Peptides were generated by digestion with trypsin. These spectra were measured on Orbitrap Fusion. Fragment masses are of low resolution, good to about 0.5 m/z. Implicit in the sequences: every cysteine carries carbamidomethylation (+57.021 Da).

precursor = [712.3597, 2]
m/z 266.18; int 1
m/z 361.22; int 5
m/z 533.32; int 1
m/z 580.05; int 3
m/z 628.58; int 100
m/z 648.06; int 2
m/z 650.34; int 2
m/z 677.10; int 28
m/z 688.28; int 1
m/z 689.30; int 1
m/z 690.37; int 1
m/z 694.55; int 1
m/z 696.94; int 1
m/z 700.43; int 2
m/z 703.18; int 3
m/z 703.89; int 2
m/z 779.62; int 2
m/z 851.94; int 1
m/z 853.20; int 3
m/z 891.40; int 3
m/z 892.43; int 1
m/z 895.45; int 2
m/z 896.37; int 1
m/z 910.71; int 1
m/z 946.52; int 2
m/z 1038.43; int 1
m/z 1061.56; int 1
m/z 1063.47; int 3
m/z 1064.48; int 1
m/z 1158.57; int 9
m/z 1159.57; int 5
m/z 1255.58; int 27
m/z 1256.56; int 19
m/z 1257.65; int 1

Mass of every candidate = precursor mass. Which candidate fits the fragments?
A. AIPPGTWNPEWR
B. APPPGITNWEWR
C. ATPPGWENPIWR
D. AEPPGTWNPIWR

The answer is B. Matched b and y ion counts: 3 for A, 11 for B, 4 for C and 4 for D.

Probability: 99%
What each peak is: 266.18 b(3) | 361.22 y(2) | 533.32 b(6) | 580.05 y(9) 2+ | 628.58 y(10) 2+ | 677.10 y(11) 2+ | 891.40 y(6) | 892.43 y(6) M+1 | 1063.47 b(10) | 1064.48 b(10) M+1 | 1158.57 y(9) | 1159.57 y(9) M+1 | 1255.58 y(10) | 1256.56 y(10) M+1